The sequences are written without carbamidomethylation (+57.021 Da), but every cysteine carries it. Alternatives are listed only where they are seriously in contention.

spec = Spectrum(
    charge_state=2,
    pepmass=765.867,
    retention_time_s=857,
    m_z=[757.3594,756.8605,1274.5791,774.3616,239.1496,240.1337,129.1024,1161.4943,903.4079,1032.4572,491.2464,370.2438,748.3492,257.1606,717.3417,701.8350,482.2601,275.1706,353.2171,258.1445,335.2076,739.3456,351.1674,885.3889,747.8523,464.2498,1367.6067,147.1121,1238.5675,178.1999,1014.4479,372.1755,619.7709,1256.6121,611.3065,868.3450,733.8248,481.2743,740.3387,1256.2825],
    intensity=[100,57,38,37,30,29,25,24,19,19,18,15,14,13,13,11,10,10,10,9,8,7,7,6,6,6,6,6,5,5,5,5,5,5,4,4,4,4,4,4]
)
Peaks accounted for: y1-H2O (129.10) | y1 (147.11) | b2-H2O (239.15) | b2-NH3 (240.13) | b2 (257.16) | y2-NH3 (258.14) | y2 (275.17) | b3-NH3 (353.22) | b3 (370.24) | internal-LEE (372.18) | b4-H2O (481.27) | b4-NH3 (482.26) | y4 (491.25) | b5-NH3 (611.31) | b11-H2O²⁺ (619.77) | y12²⁺ (701.84) | y6 (717.34) | b6-NH3 (740.34) | parent-H2O²⁺ (756.86) | b6 (757.36) | y7 (774.36) | y8-H2O (885.39) | y8 (903.41) | y9-H2O (1014.45) | y9 (1032.46) | y10 (1161.49) | b11-H2O (1238.57) | y11 (1274.58) | b12-NH3 (1367.61)
Best match: QKLEEEGPESEQK [99%]
Modifications: none; Monoisotopic mass: 1529.7209 Da; Explained intensity: 88%; Bonds covered: 10 of 12

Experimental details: Recorded for this sample: run type: standard. Fragment ions were generated by HCD. Sample: chemically synthesised peptides.